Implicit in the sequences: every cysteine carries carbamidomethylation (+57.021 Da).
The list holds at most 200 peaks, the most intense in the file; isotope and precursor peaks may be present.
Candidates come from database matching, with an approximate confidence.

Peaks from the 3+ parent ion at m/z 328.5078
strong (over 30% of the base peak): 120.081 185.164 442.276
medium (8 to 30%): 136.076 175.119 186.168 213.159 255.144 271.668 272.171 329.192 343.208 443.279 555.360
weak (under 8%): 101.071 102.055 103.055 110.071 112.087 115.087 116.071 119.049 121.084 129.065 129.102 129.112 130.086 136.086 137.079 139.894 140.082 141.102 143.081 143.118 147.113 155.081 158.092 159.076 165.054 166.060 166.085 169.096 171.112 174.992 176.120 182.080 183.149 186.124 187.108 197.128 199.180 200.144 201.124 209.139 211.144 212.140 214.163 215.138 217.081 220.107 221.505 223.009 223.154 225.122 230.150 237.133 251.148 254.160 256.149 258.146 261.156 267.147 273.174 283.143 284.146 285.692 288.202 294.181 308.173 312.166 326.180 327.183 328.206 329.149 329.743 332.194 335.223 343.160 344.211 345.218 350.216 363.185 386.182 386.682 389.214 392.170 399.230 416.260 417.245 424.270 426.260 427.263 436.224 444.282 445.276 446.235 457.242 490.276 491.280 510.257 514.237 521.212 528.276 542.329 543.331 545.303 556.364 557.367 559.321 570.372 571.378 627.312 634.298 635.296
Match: LVHIEGCR 95%
PTMs: only the fixed ones | Error: -0.3 ppm | Explained intensity: 26% | Backbone bonds with an ion: 5 of 7 | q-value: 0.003 | Observed mass: 982.502 Da
Assigned peaks:
175.12	y1 +R
392.17	y3 +GC
521.21	y4 +E
634.30	y5 +I
386.18	y6^2 +H
213.16	b2 +LV
350.22	b3 +H
158.09	y1-NH3
185.16	a2
102.06	immonium E
110.07	immonium H
112.09	immonium R-NH3
129.11	immonium R
176.12	y1 iso1
186.17	a2 iso1
214.16	b2 iso1
386.68	y6^2 iso1
635.30	y5 iso1

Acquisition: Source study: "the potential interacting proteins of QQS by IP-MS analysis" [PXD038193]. Biological source: Arabidopsis thaliana. Conditions of this sample: material: anthers; time: flower stage 12-15; genotype: QQS overexpression (35S:QQS-GFP); extract: anti-GFP immunoprecipitation. Proteolysis: trypsin. Spectra were acquired by HCD fragmentation; the instrument was LTQ.